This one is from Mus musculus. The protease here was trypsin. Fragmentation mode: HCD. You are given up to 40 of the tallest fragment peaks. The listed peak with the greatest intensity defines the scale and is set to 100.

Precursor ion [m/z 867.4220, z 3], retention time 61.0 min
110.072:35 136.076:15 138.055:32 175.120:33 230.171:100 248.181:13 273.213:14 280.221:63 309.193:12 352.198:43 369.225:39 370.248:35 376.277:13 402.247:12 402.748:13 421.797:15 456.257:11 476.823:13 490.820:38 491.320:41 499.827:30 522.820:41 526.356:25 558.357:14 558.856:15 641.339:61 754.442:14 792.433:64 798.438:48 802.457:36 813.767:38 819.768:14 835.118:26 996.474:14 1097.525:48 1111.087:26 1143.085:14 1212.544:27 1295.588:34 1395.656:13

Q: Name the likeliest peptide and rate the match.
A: [+229.1629]-K[+229.1629]M[+15.9949]S[+79.9663]LQVM[+15.9949]DTEPEGQSPPR 0.99

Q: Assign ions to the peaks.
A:
230.171: intact tag
641.339: y6
1097.525: y10
352.198: y3-17
522.820: b5-98^2
369.225: y3
1295.588: y12-64
175.120: y1
1212.544: y11
996.474: y9
402.247: b3-98^2
456.257: y4